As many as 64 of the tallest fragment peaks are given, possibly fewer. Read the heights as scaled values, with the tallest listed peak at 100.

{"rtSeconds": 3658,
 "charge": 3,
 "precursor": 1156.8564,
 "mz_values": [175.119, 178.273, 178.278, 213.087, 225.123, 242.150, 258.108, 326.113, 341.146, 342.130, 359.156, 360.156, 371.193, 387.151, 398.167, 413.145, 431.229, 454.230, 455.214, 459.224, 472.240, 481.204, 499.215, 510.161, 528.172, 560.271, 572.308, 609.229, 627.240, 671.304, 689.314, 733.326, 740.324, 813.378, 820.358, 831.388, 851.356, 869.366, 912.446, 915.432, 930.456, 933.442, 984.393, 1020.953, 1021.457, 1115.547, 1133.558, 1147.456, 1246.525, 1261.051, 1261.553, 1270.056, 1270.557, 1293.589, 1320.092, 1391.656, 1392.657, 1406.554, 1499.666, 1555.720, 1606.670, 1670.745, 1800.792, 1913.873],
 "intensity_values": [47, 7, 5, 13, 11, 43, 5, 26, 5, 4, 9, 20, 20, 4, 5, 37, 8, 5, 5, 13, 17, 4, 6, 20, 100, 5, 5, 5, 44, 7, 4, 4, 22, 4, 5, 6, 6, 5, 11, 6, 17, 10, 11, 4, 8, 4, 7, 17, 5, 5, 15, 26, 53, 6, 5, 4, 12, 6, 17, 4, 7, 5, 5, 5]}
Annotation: 175.119 y1 +R | 326.113 y2 +C(triox) | 413.145 y3 +S | 528.172 y4 +D | 627.240 y5 +V | 740.324 y6 +L | 869.366 y7 +E | 984.393 y8 +D | 1147.456 y9 +Y | 1246.525 y10 +V | 1406.554 y11 +C(cam) | 1606.670 y13 +SL | 1020.953 y17++ | 1270.056 y22++ | 242.150 b2 +LQ | 371.193 b3 +E | 472.240 b4 +T | 831.388 b7 +PDF | 930.456 b8 +V | 510.161 y4-H2O | 609.229 y5-H2O | 851.356 y7-H2O | 1261.051 y22-H2O++ | 1261.553 y22-NH3++ | 225.123 b2-NH3 | 454.230 b4-H2O | 455.214 b4-NH3 | 813.378 b7-H2O | 912.446 b8-H2O | 213.087 int PD | 258.108 int QE | 341.146 int QET-H2O | 359.156 int QET | 360.156 int PDF | 398.167 int PDGQ | 459.224 int PDFV | 499.215 int PDGQT | 671.304 int PDFVPD | 1021.457 y17++ isotope | 1270.557 y22++ isotope
Likeliest peptide: LQETPDFVPDGQTPHSISLC(cam)VYDELVDSC(triox)R
Match confidence: fairly high
Formula: C147H226N38O55S2
Precursor mass error: -0.7 ppm
Cleavages seen: 18 of 29
Taxon: Saccharomyces cerevisiae
Residues the ladder does not order: L1-Q2, P5-F7, P9-T13, P14-I17, S18-L19

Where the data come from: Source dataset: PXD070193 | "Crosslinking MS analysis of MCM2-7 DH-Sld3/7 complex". This sample is of Saccharomyces cerevisiae origin. The sample: run type: fraction series; material: purified MCM2-7 double hexamer-Sld3/Sld7 protein complex; treatment: BS3 crosslinking; dose: 5 mM BS3; extract: tryptic peptides, size exclusion enriched crosslinked peptides; fraction: SEC fraction 6. Proteins were digested with trypsin. The measurements were made on Orbitrap Fusion Lumos.